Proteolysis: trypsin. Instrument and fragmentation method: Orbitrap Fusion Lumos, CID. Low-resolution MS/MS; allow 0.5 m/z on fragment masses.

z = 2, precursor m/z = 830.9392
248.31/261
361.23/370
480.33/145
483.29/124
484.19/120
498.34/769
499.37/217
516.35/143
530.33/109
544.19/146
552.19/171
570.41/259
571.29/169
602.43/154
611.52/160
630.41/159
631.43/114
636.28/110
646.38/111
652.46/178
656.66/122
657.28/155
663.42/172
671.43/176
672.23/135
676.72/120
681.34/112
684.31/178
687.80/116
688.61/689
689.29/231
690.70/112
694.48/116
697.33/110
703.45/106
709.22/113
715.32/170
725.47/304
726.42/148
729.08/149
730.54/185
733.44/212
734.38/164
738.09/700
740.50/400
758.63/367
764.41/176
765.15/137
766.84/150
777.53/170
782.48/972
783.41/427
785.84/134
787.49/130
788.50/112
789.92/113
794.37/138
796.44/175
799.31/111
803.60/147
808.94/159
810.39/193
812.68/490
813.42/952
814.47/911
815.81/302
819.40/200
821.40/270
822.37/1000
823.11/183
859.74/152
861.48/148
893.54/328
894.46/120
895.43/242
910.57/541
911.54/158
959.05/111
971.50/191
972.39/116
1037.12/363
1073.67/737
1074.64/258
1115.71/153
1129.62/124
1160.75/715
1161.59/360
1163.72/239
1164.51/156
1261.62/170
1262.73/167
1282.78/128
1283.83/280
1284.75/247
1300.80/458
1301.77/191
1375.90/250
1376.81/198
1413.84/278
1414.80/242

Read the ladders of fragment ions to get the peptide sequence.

The precursor, m/z 830.9392 with charge state 2+, has neutral mass 1659.864 Da.

y ions in order from the C-terminus, measured from water plus a proton (19.018):
y2 248.31: +229.29 = a gap that may be D + N, or K/Q + T (this step gives no order)
y3 361.23: +112.92 = L/I
y4 498.34: +137.11 = H
y5 611.52: +113.18 = L/I
y6 725.47: +113.95 = N
y7 782.48: +57.01 = G
y8 910.57: +128.09 = K/Q
y9 1073.67: +163.10 = Y
y10 1160.75: +87.08 = S
y11 1261.62: +100.87 = T
y12 1375.90: +114.28 = N
End of the y ladder to MH+: 284.97 = a gap that may be E + R, or V + W (this step gives no order)

Beginning at a proton (1.007), read the b ions from the N-terminus:
b(n) 1163.72: +1162.71 = unidentified residues
b(n) 1300.80: +137.08 = H
b(n) 1413.84: +113.04 = L/I
Difference between MH+ less water and the last b ion: 229.02 = a gap that may be D + N, or K/Q + T (this step gives no order)

The steps fix <284.97>NTSY(K/Q)GNLHL<229.29>, where a mass stands for residues that they leave open. Any L could be I.

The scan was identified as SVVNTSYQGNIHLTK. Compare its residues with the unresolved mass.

Gap 284.97 -> SVV (285.169)
Gap 229.29 -> TK (229.143)
The whole peptide comes to 1659.858 Da, against 1659.864 measured.

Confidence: almost certain, 99%
Assignments: 248.31 y2, 361.23 y3, 480.33 y4-H2O, 483.29 b5-H2O, 498.34 y4, 499.37 y4 isotope, 570.41 b6-H2O, 611.52 y5, 688.61 y12 2+, 725.47 y6, 726.42 y6 isotope, 733.44 b7-H2O, 738.09 y13 2+, 782.48 y7, 783.41 y7 isotope, 787.49 y14 2+, 822.37 p-H2O 2+, 861.48 b8-H2O, 910.57 y8, 911.54 y8 isotope, 1073.67 y9, 1074.64 y9 isotope, 1160.75 y10, 1161.59 y10 isotope, 1163.72 b11, 1261.62 y11, 1262.73 y11 isotope, 1282.78 b12-H2O, 1300.80 b12, 1301.77 b12 isotope, 1375.90 y12, 1376.81 y12 isotope, 1413.84 b13, 1414.80 b13 isotope